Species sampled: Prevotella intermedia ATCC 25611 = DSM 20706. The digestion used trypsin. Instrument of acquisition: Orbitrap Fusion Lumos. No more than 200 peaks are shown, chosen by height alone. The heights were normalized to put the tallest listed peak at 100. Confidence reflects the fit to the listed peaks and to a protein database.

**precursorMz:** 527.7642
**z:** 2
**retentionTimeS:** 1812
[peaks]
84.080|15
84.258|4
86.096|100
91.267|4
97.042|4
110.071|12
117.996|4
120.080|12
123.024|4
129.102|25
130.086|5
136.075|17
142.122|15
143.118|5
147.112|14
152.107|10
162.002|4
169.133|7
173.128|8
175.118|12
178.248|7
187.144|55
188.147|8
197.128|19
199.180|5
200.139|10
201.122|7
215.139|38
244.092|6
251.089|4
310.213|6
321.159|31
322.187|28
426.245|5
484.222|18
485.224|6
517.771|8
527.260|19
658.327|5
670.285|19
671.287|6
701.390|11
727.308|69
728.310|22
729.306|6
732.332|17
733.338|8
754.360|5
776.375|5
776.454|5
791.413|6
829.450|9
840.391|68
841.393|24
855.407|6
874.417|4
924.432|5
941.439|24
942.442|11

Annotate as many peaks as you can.
147.112 is y1 +K; 321.159 is y2 +C(pam); 484.222 is y3 +Y; 670.285 is y5 +GE; 727.308 is y6 +G; 840.391 is y7 +L; 941.439 is y8 +T; 215.139 is b2 +LT; 129.102 is y1-H2O; 130.086 is y1-NH3; 197.128 is b2-H2O; 310.213 is b3-H2O; 187.144 is a2; 244.092 is int(GGE); 84.080 is immonium K-NH3; 86.096 is immonium L/I; 136.075 is immonium Y; 188.147 is a2 M+1; 485.224 is y3 M+1; 671.287 is y5 M+1; 728.310 is y6 M+1; 841.393 is y7 M+1; 942.442 is y8 M+1

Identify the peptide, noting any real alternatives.
LTLGGEYC(pam)K
Reliability: fairly high, 90%

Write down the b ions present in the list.
b2.

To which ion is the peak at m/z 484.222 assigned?
The ion at m/z 484.222 is y3, corresponding to the last 3 residues (YCK), charge 1+.

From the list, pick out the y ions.
y1, y2, y3, y5, y6, y7 and y8.

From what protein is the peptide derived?
Outer membrane protein (CTM50_03145, A0A2D3NAY9), residues 333 to 341 (other genes whose proteins hold it: 13).